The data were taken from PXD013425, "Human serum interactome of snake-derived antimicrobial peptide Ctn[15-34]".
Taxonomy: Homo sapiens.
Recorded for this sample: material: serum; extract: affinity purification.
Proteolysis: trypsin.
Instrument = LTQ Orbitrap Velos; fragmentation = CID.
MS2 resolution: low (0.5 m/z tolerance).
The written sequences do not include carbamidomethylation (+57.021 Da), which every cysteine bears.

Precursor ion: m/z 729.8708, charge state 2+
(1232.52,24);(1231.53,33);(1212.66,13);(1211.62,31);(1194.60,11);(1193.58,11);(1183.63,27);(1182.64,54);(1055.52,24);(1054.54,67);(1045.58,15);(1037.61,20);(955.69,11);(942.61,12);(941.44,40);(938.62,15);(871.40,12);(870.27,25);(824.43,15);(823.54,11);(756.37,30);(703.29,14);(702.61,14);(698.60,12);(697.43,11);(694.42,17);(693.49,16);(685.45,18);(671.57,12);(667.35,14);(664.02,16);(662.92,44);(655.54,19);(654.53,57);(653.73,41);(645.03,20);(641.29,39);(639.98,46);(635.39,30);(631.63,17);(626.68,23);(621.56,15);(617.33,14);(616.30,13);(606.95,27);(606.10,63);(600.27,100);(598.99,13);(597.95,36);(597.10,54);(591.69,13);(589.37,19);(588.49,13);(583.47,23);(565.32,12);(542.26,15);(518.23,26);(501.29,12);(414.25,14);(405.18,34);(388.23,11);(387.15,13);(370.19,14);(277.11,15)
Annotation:
277.11: y3 +SGN
405.18: y4 +Q
518.23: y5 +L
589.37: y6 +A
703.29: y7 +N
1045.58: y10 +KVD
1231.53: y11 +W
616.30: y11^2
414.25: b3 +VQW
542.26: b4 +K
641.29: b5 +V
756.37: b6 +D
870.27: b7 +N
941.44: b8 +A
1054.54: b9 +L
1182.64: b10 +Q
387.15: y4-H2O
871.40: b7+i
942.61: b8+i
1055.52: b9+i
1183.63: b10+i
1232.52: y11+i
Candidate peptides:
1) VQWKVDNALQSGN (99%)
Formula: C63H99N19O21
Theoretical neutral mass: 1457.7263 Da
Error: +0.5 ppm
Bond coverage: 9 of 12
Specificity: one end was not made by the enzyme